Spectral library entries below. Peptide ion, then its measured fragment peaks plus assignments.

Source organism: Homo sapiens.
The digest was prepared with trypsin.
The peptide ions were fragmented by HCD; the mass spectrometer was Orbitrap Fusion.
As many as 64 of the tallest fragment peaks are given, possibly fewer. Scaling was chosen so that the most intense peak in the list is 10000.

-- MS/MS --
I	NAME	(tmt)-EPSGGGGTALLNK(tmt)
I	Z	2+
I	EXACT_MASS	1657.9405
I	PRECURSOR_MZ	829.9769
173.150;579
175.119;578
175.156;518
186.152;368
188.159;647
226.276;417
229.164;379
230.170;10000 (whole tag)
248.180;804
287.192;442
331.217;4053 (a1+)
342.174;398
359.211;6167 (b1+)
376.275;1904 (y1+)
400.277;348
432.264;917
433.297;627
456.267;422 (b2+)
472.287;1614
473.285;449
490.318;2099 (y2+)
501.325;471
543.295;367 (b3+)
545.349;727
547.339;643
567.252;431
594.312;382
602.385;387
603.401;1745 (y3+)
638.383;614
646.394;969
650.875;454 (y12++)
660.427;381
698.349;512
716.489;1112 (y4+)
787.528;698 (y5+)
808.470;456
811.432;377
820.967;512 (parent-H2O++)
821.466;828 (parent-NH3++)
872.430;617 (b8+)
908.449;358
943.465;1388 (b9+)
1000.551;398
1002.611;407 (y8+)
1014.575;1265
1028.546;351
1056.548;1165 (b10+)
1115.630;414
1116.651;753 (y10+)
1143.609;346
1169.630;852 (b11+)
1187.627;512
1203.684;650 (y11+)
1282.724;404 (y12-H2O+)
1283.697;830
1284.677;720
1300.737;3617 (y12+)
1302.721;450
1429.776;487
1484.792;647
1500.817;724
1501.812;2210
1502.814;2471
Confidence in the match: 0.99

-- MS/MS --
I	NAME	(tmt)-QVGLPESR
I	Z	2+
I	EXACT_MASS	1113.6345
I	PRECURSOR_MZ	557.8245
120.080;421
136.075;700
158.092;1849 (y1-NH3+)
173.150;706
175.119;6659 (y1+)
175.156;722
186.087;396
186.153;698
188.160;1191
199.108;862 (int PE-CO)
202.120;406
226.270;1300
227.101;1887 (int PE)
230.170;10000 (whole tag)
244.138;451 (y2-H2O+)
245.124;1428 (y2-NH3+)
247.196;545
248.181;1539
262.151;9617 (y2+)
273.211;633
288.202;1642
301.206;436
313.152;311
314.135;679 (int PES)
330.232;2281 (a1+)
331.162;382
344.215;877
345.214;1025
356.156;322
358.228;5020 (b1+)
376.276;1542
402.258;315
415.760;428
416.257;430
428.215;689
429.308;986
430.306;1065
453.208;590
457.298;2512 (b2+)
471.219;3792 (y4-NH3+)
471.305;473
488.246;1631 (y4+)
500.759;297
514.318;6220 (b3+)
548.817;813 (parent-H2O++)
599.407;2642 (a4+)
600.400;781
627.402;6463 (b4+)
629.379;513
658.350;2147 (y6+)
685.412;320
713.416;1267
757.419;2263 (y7+)
825.494;689
828.442;806
853.499;2107 (b6+)
867.465;301
868.460;516
885.481;1240
939.503;605
940.511;1185
942.502;822
956.514;2209
957.517;6786
Confidence in the match: 0.99

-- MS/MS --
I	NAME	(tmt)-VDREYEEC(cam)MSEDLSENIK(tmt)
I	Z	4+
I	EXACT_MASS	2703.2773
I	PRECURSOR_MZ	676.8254
133.043;588 (imm C(cam))
136.076;379 (imm Y)
181.059;329
183.113;400 (int LS-H2O)
189.086;1038 (int SE-CO)
199.071;920 (int SE-H2O)
200.139;647
201.123;667 (int LS)
217.081;1306 (int SE)
226.081;461 (int EN-H2O)
226.271;1760
230.143;344
230.169;2556 (whole tag)
244.093;281 (int EN)
248.181;536
294.144;692
298.139;284
314.097;311 (int SED-H2O)
331.123;406 (int SEN)
332.109;684 (int SED)
375.274;324
376.274;9116 (y1+)
386.258;354
444.264;480 (b2+)
463.305;452
489.357;2463 (y2+)
499.342;537
511.256;394 (b6++)
561.782;460
575.781;2395 (b7++)
584.289;408
586.374;867 (y3-NH3+)
603.400;2966 (y3+)
610.292;861
614.361;309
641.803;1160
642.293;455
655.795;3760 (b8++)
707.317;1399
714.429;414 (y4-H2O+)
715.413;1068 (y4-NH3+)
721.319;2208 (b9++)
732.445;1158 (y4+)
750.836;636
755.823;1345 (b10-H2O++)
764.835;1571 (b10++)
802.445;667 (y5-NH3+)
815.352;603
819.472;1137 (y5+)
829.360;1449 (b11++)
850.874;606
877.862;781 (b12-H2O++)
886.375;345
886.869;10000 (b12++)
943.407;785 (b13++)
977.918;1042 (b14-H2O++)
1021.528;274 (b6+)
1150.565;284 (b7+)
1219.575;463
1329.466;347
1615.616;366
1616.582;326
1617.596;356
1772.703;267 (b12+)
Confidence in the match: 0.99

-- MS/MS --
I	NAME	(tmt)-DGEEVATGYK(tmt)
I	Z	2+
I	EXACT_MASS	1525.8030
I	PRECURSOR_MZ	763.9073
136.075;704 (imm Y)
173.149;818
175.118;1154
175.156;843
186.153;533
188.159;1144
226.284;490
229.166;368
230.170;10000 (whole tag)
247.197;381
248.180;3557
273.212;1075
345.196;3336 (b1+)
376.275;3990 (y1+)
402.217;977 (b2+)
416.259;1641
503.264;1739 (a3+)
531.260;3134 (b3+)
539.341;1426 (y2+)
555.839;295
584.345;301
594.348;284
595.356;336
596.359;3429 (y3+)
611.317;311
632.306;2162 (a4+)
659.304;328
660.302;7212 (b4+)
697.405;3675 (y4+)
731.374;1989 (a5+)
741.386;306
741.897;614
754.417;277
754.902;1644 (parent-H2O++)
759.370;4334 (b5+)
768.443;4010 (y5+)
802.409;435 (a6+)
830.408;3972 (b6+)
858.585;283
867.512;1987 (y6+)
887.437;743
903.454;491 (a7+)
913.438;740 (b7-H2O+)
931.454;1871 (b7+)
970.466;549 (b8-H2O+)
988.478;1642 (b8+)
996.552;1223 (y7+)
1110.671;375
1123.532;848
1124.550;517
1125.583;428
1151.539;1218 (b9+)
1164.593;276
1169.544;744
1182.617;1911 (y9+)
1278.759;787
1279.674;321
1297.641;1265
1350.689;324
1351.670;998
1354.682;746
1367.801;476
1368.705;2166
1369.682;5371
Confidence in the match: 0.99